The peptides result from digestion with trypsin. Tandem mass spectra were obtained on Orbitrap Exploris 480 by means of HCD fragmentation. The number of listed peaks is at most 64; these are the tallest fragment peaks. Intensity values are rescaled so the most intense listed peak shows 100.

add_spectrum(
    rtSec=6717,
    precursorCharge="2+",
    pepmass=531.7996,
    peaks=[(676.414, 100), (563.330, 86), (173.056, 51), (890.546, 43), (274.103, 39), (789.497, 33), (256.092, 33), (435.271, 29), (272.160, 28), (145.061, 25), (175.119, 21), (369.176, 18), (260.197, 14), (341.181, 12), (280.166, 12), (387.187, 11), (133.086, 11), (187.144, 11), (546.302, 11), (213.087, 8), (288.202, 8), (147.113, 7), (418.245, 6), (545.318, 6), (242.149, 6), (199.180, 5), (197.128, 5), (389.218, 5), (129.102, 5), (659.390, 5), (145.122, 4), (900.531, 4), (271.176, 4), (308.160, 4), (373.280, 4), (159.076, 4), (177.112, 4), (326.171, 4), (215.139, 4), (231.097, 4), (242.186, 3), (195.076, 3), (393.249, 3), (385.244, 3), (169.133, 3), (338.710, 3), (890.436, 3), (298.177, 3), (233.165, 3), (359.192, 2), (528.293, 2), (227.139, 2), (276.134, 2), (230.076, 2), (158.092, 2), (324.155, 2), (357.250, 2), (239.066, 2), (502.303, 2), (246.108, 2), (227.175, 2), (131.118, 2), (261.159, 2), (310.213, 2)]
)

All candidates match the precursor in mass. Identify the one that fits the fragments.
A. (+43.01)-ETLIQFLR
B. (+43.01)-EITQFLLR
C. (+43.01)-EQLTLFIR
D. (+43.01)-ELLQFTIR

It's A: (+43.01)-ETLIQFLR.

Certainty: probable, 90%
Fragment ions: 145.06 = a1; 158.09 = y1-17; 173.06 = b1; 175.12 = y1; 187.14 = int. TL-28; 197.13 = int. TL-18; 199.18 = int. LI-28; 215.14 = int. TL; 227.18 = int. LI; 233.17 = int. FL-28; 242.15 = int. IQ; 246.11 = a2; 256.09 = b2-18; 261.16 = int. FL; 271.18 = y2-17; 274.10 = b2; 276.13 = int. QF; 288.20 = y2; 338.71 = y5^2; 359.19 = a3; 369.18 = b3-18; 387.19 = b3; 389.22 = int. IQF; 418.25 = y3-17; 435.27 = y3; 502.30 = int. LIQF; 545.32 = y4-18; 546.30 = y4-17; 563.33 = y4; 659.39 = y5-17; 676.41 = y5; 789.50 = y6; 890.55 = y7